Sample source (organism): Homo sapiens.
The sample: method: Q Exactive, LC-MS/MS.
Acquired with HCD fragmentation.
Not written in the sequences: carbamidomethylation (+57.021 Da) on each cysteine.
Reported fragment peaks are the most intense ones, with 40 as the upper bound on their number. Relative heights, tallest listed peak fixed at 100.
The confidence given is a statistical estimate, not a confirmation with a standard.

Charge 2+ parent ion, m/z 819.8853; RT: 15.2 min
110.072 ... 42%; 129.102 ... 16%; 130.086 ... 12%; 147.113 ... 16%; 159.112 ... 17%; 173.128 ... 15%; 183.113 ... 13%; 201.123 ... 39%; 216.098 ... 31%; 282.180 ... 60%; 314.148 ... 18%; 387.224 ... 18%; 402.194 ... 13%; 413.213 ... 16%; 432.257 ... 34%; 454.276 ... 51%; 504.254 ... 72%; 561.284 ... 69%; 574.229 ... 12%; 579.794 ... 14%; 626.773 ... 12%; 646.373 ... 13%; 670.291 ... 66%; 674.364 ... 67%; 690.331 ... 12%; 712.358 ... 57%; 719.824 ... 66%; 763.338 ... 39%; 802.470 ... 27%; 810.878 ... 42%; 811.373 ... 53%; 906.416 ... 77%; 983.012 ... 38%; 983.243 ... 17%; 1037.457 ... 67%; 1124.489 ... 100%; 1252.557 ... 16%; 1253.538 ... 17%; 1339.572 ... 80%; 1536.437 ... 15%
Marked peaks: y1 = 147.113; y3 = 432.257; y5 = 690.331; y7 = 906.416; y8 = 1037.457; y9 = 1124.489; y10 = 1252.557; y10^2 = 626.773; y11 = 1339.572; y11^2 = 670.291; y12^2 = 719.824; y13^2 = 763.338; b2 = 201.123; b4 = 387.224; y1-H2O = 129.102; y1-NH3 = 130.086; b2-H2O = 183.113; b3-H2O = 282.180; a2 = 173.128; prec-H2O^2 = 810.878; prec-NH3^2 = 811.373; internal SQ = 216.098
Candidate peptides:
1) LSVSQSMSEEEREK, probability 99%
Monoisotopic mass: 1637.7567 Da; Error: -0.4 ppm; Measured neutral mass: 1637.756 Da